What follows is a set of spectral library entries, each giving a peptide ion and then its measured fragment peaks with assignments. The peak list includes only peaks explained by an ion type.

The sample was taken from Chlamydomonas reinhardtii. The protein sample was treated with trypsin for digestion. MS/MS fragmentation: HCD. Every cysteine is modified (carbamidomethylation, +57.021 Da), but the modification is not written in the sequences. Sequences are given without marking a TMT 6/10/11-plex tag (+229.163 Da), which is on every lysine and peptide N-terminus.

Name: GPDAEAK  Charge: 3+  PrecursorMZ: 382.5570
173.091 4 AE-CO internal
183.076 5 AE-H2O internal
201.086 4 AE internal
224.160 2 y2++
230.169 22 whole tag
259.196 3 a1
287.190 20 b1
376.274 47 y1
447.311 49 y2
499.269 100 b3
542.312 4 a4
558.343 8 y3-H2O
570.307 28 b4
576.354 5 y3
671.353 5 a5
699.349 9 b5
ID confidence: 0.95

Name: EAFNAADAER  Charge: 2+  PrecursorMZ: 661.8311
112.087 9 imm(R-NH3)
120.080 8 imm(F)
158.092 15 y1-NH3
173.091 6 AE-CO internal
175.118 95 y1
187.070 5 AD internal
201.086 8 AE internal
230.169 59 whole tag
258.107 7 AAD internal
287.134 9 y2-NH3
304.159 5 y2
331.216 24 a1
333.153 7 AFN internal
358.170 8 y3-NH3
359.211 39 b1
375.197 100 y3
402.254 10 a2
404.191 4 AFNA internal
430.248 34 b2
473.197 9 y4-NH3
490.223 5 y4
549.321 7 a3
561.260 5 y5
577.317 24 b3
632.299 10 y6
652.822 8 prec-H2O++
653.312 6 prec-NH3++
691.358 53 b4
729.309 3 y7-NH3
734.398 8 a5
746.337 8 y7
762.395 28 b5
833.433 19 b6
893.406 15 y8
931.430 6 b7-NH3
948.458 58 b7
964.442 34 y9
1019.494 11 b8
ID confidence: 0.99